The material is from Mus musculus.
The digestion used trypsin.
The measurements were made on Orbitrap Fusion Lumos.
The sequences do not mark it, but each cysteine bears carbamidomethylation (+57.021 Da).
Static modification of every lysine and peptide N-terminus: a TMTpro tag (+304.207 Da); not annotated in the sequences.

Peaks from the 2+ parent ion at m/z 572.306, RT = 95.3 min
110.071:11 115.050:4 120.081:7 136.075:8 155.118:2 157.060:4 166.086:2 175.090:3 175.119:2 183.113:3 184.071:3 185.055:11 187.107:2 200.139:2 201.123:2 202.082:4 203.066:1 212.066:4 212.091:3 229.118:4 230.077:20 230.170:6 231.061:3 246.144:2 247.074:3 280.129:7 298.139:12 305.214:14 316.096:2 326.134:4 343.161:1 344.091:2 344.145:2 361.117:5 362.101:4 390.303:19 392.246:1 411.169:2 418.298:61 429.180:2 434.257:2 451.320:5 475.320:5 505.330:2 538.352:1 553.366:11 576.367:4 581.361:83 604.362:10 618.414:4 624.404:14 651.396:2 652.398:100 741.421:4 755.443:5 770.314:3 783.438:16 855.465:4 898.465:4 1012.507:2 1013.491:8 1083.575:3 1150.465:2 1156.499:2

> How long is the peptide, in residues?
7 residues long.

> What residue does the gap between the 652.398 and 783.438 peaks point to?
The gap equals 131.040 and corresponds to methionine (M), which has a residue mass of 131.040.

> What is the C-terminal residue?
L/I (leucine or isoleucine).

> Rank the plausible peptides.
- LYAMN[+0.9840]NI	0.95

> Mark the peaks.
136.075 imm. Y
202.082 internal N[+0.9840]N-CO
229.118 y2-NH3
230.077 internal N[+0.9840]N
246.144 y2
247.074 internal MN[+0.9840]
305.214 cleaved tag
343.161 y3-H2O
344.145 y3-NH3
361.117 internal MN[+0.9840]N
390.303 a1
418.298 b1
553.366 a2
581.361 b2
624.404 a3
652.398 b3
755.443 a4
783.438 b4
898.465 b5
1012.507 b6

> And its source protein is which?
Ubiquitin-conjugating enzyme E2 N (Ube2n, P61089), residues 146 to 152.

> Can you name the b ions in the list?
b1, b2, b3, b4, b5 and b6.

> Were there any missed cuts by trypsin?
No, none.

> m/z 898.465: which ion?
What appears at m/z 898.465 is b5, namely the first 5 residues (LYAMN), charge 1+.